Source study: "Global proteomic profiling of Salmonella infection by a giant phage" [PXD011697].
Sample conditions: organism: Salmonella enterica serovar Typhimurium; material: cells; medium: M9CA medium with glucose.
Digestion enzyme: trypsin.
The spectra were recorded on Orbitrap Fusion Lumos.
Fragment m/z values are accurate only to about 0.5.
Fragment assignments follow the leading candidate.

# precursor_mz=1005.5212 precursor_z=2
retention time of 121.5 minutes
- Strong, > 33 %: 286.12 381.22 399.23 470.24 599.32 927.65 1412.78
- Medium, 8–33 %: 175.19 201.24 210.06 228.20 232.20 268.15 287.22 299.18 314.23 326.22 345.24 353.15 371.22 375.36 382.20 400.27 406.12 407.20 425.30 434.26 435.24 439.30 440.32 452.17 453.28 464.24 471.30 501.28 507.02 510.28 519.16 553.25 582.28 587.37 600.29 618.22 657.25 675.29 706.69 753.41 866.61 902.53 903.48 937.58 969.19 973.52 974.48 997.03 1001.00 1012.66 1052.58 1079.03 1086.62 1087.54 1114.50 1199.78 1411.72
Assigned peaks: 175.19 y1 +R, 232.20 y2 +G, 345.24 y3 +I, 587.37 y5 +EL, 902.53 y8 +SLD, 973.52 y9 +A, 1086.62 y10 +L, 1199.78 y11 +I, 1411.72 y13 +PD, 706.69 y13++, 286.12 b2 +[Acetyl]-EN, 399.23 b3 +I, 470.24 b4 +A, 599.32 b5 +E, 268.15 b2-H2O, 381.22 b3-H2O, 452.17 b4-H2O, 582.28 b5-NH3, 371.22 a3, 400.27 b3 isotope, 471.30 b4 isotope, 600.29 b5 isotope, 974.48 y9 isotope
Likeliest peptide: [Acetyl]-ENIAEPDILASLDELIGR (probable, 85%)
Molecular formula: C87H144N22O32; Precursor mass error: -1.9 ppm; Intensity explained: 52%; Bond coverage: 12 of 17; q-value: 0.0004; Observed mass: 2009.028 Da; Residues the ladder does not order: E1-N2, P6-D7, S11-D13, E14-L15